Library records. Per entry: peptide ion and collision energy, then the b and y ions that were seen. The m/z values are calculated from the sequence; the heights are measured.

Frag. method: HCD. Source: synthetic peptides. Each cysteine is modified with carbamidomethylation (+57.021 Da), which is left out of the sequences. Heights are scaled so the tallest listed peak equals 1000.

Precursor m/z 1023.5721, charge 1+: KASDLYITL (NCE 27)
402.198 169 [b4]
515.282 220 [b5]
678.346 546 [b6]
791.430 1000 [b7]
892.477 294 [b8]

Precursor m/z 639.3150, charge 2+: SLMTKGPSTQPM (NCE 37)
150.058 44 [y1]
201.123 158 [b2]
247.111 1000 [y2]
332.164 29 [b3]
433.212 44 [b4]
618.328 54 [b6]
845.419 18 [y8]
946.466 32 [y9]
1031.519 28 [b10]
1077.507 22 [y10]

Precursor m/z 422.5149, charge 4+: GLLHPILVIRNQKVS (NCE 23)
106.050 128 [y1]
171.113 159 [b2]
422.754 487 [y7 2+]
422.935 313 [y11 3+]
468.621 140 [y12 3+]
472.288 82 [y8 2+]
506.316 836 [y13 3+]
518.309 32 [b5]
528.830 113 [y9 2+]
585.372 40 [y10 2+]
633.898 1000 [y11 2+]
702.428 41 [y12 2+]

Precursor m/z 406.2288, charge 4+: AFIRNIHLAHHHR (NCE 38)
156.593 62 [y2 2+]
175.119 1000 [y1]
219.113 114 [b2]
225.122 407 [y3 2+]
293.651 252 [y4 2+]
303.163 32 [y7 3+]
312.178 762 [y2]
329.170 137 [y5 2+]
332.197 80 [b3]
385.712 96 [y6 2+]
426.746 145 [b7 2+]
449.237 729 [y3]
454.242 55 [y7 2+]
483.288 26 [b8 2+]
488.298 96 [b4]
586.296 395 [y4]
602.341 324 [b5]
657.333 518 [y5]
715.425 185 [b6]
770.417 198 [y6]
852.484 112 [b7]
907.476 24 [y7]
965.568 109 [b8]
1036.605 42 [b9]

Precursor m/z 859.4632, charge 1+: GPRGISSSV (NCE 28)
311.183 1000 [b3]
568.320 234 [b6]
705.389 694 [y7]
742.384 419 [b8]

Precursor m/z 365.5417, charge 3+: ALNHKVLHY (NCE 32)
182.081 321 [y1]
185.128 94 [b2]
319.140 1000 [y2]
330.197 30 [y5 2+]
398.727 398 [y6 2+]
432.224 237 [y3]
455.748 212 [y7 2+]
512.290 114 [y8 2+]
531.293 184 [y4]
659.388 395 [y5]
796.446 140 [y6]

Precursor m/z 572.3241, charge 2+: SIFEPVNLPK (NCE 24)
147.113 10 [y1]
201.123 370 [b2]
244.166 71 [y2]
334.211 118 [y6 2+]
348.192 144 [b3]
357.250 14 [y3]
471.293 21 [y4]
472.266 339 [y8 2+]
477.234 114 [b4]
528.808 11 [y9 2+]
570.361 12 [y5]
667.414 836 [y6]
673.356 4 [b6]
787.398 6 [b7]
796.456 266 [y7]
900.483 25 [b8]
943.525 1000 [y8]

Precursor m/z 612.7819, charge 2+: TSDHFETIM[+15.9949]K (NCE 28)
147.113 879 [y1]
189.087 118 [b2]
294.148 1000 [y2]
407.232 207 [y3]
441.173 573 [b4]
461.229 951 [y7 2+]
508.280 308 [y4]
518.742 527 [y8 2+]
562.258 465 [y9 2+]
588.241 333 [b5]
637.323 260 [y5]
717.284 480 [b6]
784.391 774 [y6]
818.332 780 [b7]
921.450 193 [y7]
931.416 811 [b8]
1036.477 211 [y8]
1078.451 546 [b9]

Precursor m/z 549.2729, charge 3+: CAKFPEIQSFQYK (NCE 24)
147.113 50 [y1]
232.075 58 [b2]
293.155 10 [y4 2+]
302.649 61 [b5 2+]
310.176 123 [y2]
336.671 36 [y5 2+]
360.170 43 [b3]
367.171 382 [b6 2+]
400.701 157 [y6 2+]
423.713 246 [b7 2+]
438.235 62 [y3]
457.243 118 [y7 2+]
487.742 198 [b8 2+]
507.238 188 [b4]
531.258 50 [b9 2+]
570.290 38 [y9 2+]
585.303 205 [y4]
604.291 16 [b5]
643.824 18 [y10 2+]
668.821 9 [b11 2+]
672.335 1000 [y5]
707.872 59 [y11 2+]
733.334 961 [b6]
743.390 32 [y12 2+]
750.353 8 [b12 2+]
800.394 740 [y6]
846.418 265 [b7]
913.478 151 [y7]
974.476 15 [b8]
1042.520 17 [y8]
1139.573 12 [y9]

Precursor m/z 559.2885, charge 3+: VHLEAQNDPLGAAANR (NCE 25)
175.119 7 [y1]
237.135 8 [b2]
289.162 5 [y2]
339.682 6 [b6 2+]
350.219 10 [b3]
360.199 19 [y3]
385.219 102 [y8 2+]
396.704 6 [b7 2+]
431.236 40 [y4]
442.733 10 [y9 2+]
454.217 56 [b8 2+]
479.261 17 [b4]
502.273 32 [y5]
502.743 83 [b9 2+]
559.285 1000 [b10 2+]
559.295 1000 [y6]
587.796 14 [b11 2+]
623.315 11 [b12 2+]
672.379 31 [y7]
678.357 32 [b6]
720.365 4 [y14 2+]
769.432 63 [y8]
788.895 5 [y15 2+]
792.400 12 [b7]
884.458 7 [y9]
907.427 75 [b8]
998.501 3 [y10]

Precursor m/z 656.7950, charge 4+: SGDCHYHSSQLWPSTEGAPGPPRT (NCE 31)
235.640 85 [y4 2+]
312.677 803 [y6 2+]
348.195 12 [y7 2+]
373.219 36 [y3]
470.272 193 [y4]
486.867 8 [b12 3+]
527.294 261 [y5]
557.177 9 [b5]
580.215 177 [b10 2+]
624.346 1000 [y6]
636.757 266 [b11 2+]
695.383 26 [y7]
720.241 9 [b6]
729.796 263 [b12 2+]
752.405 105 [y8]
778.323 55 [b13 2+]
821.839 13 [b14 2+]
857.299 30 [b7]
872.363 25 [b15 2+]
881.448 34 [y9]
944.332 14 [b8]
965.395 50 [b17 2+]
982.495 24 [y10]
1159.422 29 [b10]
1166.580 10 [y12]
1272.506 109 [b11]
1458.586 106 [b12]

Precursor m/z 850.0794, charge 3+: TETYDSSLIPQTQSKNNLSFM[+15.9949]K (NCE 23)
231.098 363 [b2]
294.148 13 [y2]
332.145 171 [b3]
441.217 13 [y3]
495.209 24 [b4]
499.260 7 [y8 2+]
528.249 21 [y4]
542.776 11 [y9 2+]
606.806 8 [y10 2+]
610.235 61 [b5]
641.333 12 [y5]
657.330 33 [y11 2+]
697.268 19 [b6]
721.359 7 [y12 2+]
755.376 6 [y6]
769.885 1000 [y13 2+]
784.300 16 [b7]
826.427 299 [y14 2+]
869.419 20 [y7]
882.969 160 [y15 2+]
897.384 34 [b8]
926.485 188 [y16 2+]
970.001 306 [y17 2+]
997.514 8 [y8]
1010.468 53 [b9]
1027.515 403 [y18 2+]
1054.511 15 [b19 2+]
1084.546 16 [y9]
1109.046 260 [y19 2+]
1128.045 48 [b20 2+]
1159.570 419 [y20 2+]
1212.604 7 [y10]
1224.092 6 [y21 2+]
1313.652 12 [y11]
1538.763 111 [y13]
1651.847 5 [y14]

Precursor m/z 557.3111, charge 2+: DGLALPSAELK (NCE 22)
147.113 17 [y1]
173.056 10 [b2]
260.197 24 [y2]
286.140 148 [b3]
322.684 9 [y6 2+]
357.177 301 [b4]
379.226 12 [y7 2+]
389.239 8 [y3]
414.745 2 [y8 2+]
460.277 5 [y4]
470.261 370 [b5]
547.309 19 [y5]
567.314 8 [b6]
644.361 1000 [y6]
725.383 3 [b8]
757.445 326 [y7]
828.483 316 [y8]
854.425 10 [b9]
941.567 9 [y9]
967.509 11 [b10]
998.588 2 [y10]